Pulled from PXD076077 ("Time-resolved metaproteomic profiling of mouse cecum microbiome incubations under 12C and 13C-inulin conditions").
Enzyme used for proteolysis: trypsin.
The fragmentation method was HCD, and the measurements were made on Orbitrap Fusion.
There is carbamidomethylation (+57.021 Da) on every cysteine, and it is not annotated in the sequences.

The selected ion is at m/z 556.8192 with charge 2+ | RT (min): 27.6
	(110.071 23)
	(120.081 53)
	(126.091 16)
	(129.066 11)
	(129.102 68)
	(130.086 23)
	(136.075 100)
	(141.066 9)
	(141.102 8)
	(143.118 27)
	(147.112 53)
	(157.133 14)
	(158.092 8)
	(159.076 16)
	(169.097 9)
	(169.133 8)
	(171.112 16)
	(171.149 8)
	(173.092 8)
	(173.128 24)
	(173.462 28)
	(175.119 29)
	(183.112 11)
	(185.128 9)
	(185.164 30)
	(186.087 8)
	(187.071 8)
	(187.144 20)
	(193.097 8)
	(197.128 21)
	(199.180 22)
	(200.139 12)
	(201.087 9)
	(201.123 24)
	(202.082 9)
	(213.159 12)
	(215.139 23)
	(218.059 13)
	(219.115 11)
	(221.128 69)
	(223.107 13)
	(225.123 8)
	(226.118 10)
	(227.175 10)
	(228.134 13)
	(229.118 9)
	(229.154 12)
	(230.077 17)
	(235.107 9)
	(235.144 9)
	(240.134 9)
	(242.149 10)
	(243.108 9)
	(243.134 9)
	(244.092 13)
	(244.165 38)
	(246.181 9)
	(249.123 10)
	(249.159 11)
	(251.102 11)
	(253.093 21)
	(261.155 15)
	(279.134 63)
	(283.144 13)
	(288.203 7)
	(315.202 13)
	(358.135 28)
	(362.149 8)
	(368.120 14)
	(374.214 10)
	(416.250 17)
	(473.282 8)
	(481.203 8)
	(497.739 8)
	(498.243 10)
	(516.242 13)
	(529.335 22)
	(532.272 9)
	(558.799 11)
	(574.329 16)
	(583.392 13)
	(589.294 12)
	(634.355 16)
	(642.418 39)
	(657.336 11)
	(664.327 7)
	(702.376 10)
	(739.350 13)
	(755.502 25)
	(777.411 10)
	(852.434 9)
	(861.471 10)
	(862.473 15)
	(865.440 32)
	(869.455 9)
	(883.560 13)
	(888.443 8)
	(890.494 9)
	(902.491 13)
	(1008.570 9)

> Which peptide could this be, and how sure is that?
NDQIIITAPK (99%)

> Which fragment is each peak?
129.102 y1-H2O
130.086 y1-NH3
147.112 y1
202.082 a2
230.077 b2
244.165 y2
315.202 y3
358.135 b3
416.250 y4
529.335 y5
642.418 y6
755.502 y7
883.560 y8

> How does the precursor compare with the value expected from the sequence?
Referenced to the computed m/z of 556.8191, the error is +0.1 ppm.

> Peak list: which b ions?
b2 and b3.

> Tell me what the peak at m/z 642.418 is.
What appears at m/z 642.418 is y6, namely the last 6 residues (IITAPK), charge 1+.